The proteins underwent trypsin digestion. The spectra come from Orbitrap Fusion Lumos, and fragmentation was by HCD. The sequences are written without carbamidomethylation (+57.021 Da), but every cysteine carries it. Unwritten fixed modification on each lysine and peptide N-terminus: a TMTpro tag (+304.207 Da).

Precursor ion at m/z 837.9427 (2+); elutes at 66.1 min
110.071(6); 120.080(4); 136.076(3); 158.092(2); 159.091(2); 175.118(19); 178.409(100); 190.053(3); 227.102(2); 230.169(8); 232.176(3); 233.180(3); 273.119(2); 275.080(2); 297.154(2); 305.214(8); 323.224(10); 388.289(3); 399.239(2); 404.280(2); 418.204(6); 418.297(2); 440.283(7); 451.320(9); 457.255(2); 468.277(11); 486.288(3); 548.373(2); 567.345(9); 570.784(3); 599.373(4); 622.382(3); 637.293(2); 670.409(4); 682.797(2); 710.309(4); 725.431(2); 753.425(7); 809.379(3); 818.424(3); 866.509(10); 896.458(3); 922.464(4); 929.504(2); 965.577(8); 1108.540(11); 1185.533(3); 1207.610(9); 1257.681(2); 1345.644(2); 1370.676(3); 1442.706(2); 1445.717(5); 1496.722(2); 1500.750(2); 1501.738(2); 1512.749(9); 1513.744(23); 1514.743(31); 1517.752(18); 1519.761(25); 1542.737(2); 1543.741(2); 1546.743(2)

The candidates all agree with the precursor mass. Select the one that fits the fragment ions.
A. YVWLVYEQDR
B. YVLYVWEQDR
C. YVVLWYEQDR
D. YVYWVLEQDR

A

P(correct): 0.99
Peak annotations: 136.076 (immonium Y), 158.092 (y1-NH3), 159.091 (immonium W), 175.118 (y1), 273.119 (y2-NH3), 305.214 (tag ion), 399.239 (VWL internal), 418.204 (y3), 440.283 (a1), 468.277 (b1), 567.345 (b2), 710.309 (y5), 725.431 (a3), 753.425 (b3), 809.379 (y6), 866.509 (b4), 922.464 (y7), 965.577 (b5), 1108.540 (y8), 1207.610 (y9), 1257.681 (b7)